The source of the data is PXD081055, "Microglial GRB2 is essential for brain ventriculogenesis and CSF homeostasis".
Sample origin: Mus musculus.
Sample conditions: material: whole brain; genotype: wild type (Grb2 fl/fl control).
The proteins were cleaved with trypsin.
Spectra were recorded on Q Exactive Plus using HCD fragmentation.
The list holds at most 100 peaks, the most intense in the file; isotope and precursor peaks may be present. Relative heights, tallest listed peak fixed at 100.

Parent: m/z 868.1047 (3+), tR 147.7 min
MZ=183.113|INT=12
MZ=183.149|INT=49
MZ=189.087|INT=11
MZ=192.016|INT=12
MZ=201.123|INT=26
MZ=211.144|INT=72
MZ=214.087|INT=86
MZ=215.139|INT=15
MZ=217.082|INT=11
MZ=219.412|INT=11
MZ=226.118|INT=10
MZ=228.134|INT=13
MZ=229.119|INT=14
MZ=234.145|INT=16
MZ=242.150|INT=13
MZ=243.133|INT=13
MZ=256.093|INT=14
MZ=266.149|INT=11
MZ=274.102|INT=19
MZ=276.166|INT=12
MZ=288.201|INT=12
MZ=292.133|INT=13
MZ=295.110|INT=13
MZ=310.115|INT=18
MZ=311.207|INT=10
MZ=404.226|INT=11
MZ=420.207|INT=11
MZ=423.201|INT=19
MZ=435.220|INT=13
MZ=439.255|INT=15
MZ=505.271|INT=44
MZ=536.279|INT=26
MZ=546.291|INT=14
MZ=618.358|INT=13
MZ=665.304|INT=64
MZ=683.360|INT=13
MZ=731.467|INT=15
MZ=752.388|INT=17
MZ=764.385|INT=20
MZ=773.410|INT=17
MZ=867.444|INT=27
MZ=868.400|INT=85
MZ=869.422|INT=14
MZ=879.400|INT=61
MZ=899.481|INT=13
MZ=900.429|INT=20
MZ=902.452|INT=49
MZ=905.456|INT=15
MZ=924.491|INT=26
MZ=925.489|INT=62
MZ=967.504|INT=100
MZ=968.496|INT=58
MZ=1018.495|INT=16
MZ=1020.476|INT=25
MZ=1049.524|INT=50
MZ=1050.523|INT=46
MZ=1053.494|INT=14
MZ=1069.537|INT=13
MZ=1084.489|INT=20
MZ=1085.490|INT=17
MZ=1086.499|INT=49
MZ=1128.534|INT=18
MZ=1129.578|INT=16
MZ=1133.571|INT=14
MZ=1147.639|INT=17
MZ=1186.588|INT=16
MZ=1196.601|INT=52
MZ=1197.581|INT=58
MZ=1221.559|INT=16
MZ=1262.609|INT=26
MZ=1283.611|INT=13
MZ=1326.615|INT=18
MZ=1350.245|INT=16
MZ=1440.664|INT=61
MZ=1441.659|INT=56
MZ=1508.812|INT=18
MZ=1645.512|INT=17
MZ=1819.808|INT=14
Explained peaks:
276.166: y(2)
404.226: y(3)
505.271: y(4)
618.358: y(5)
1084.489: y(9)
1197.581: y(10)
1326.615: y(11)
310.115: b(3)
423.201: b(4)
536.279: b(5)
683.360: b(6)
967.504: b(9)
1049.524: b(19)^2+
905.456: y(8)-64
1020.476: y(9)-64
1133.571: y(10)-64
1262.609: y(11)-64
439.255: internal PLVE
1085.490: y(9) isotope
Putative peptide: DGHLLFGQVPLVEIDGM(ox)M(ox)LTQTR (very high, 99%)
Mass error: -0.3 ppm | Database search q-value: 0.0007 | Protein: Glutathione S-transferase A4 (Gsta4, P24472) | Observed mass: 2601.292 Da